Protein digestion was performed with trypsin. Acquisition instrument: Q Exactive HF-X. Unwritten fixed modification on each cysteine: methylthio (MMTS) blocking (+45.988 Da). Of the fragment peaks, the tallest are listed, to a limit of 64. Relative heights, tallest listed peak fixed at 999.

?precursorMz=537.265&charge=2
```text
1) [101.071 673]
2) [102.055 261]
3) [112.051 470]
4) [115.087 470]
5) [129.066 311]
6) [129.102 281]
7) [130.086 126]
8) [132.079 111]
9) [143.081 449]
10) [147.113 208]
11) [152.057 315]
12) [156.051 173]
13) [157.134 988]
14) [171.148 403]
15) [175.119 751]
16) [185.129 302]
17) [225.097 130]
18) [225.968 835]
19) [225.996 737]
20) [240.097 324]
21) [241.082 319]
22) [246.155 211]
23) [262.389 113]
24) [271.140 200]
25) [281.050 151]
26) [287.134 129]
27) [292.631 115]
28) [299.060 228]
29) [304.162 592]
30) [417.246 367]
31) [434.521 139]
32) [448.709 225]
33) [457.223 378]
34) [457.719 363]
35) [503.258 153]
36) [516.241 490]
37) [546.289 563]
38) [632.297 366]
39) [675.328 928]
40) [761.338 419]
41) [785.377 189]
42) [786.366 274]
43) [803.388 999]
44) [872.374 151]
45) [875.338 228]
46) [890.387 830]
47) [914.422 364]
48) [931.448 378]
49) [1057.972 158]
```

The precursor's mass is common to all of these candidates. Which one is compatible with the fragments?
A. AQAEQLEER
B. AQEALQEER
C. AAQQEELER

Best fit: C

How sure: 99%
Peak identities:
| m/z | ion |
|---|---|
| 101.071 | imm(Q) |
| 102.055 | imm(E) |
| 115.087 | a2 |
| 143.081 | b2 |
| 175.119 | y1 |
| 271.140 | b3 |
| 287.134 | y2-NH3 |
| 304.162 | y2 |
| 417.246 | y3 |
| 457.223 | y7-H2O^2 |
| 457.719 | y7-NH3^2 |
| 546.289 | y4 |
| 675.328 | y5 |
| 785.377 | y6-H2O |
| 786.366 | y6-NH3 |
| 803.388 | y6 |
| 914.422 | y7-NH3 |
| 931.448 | y7 |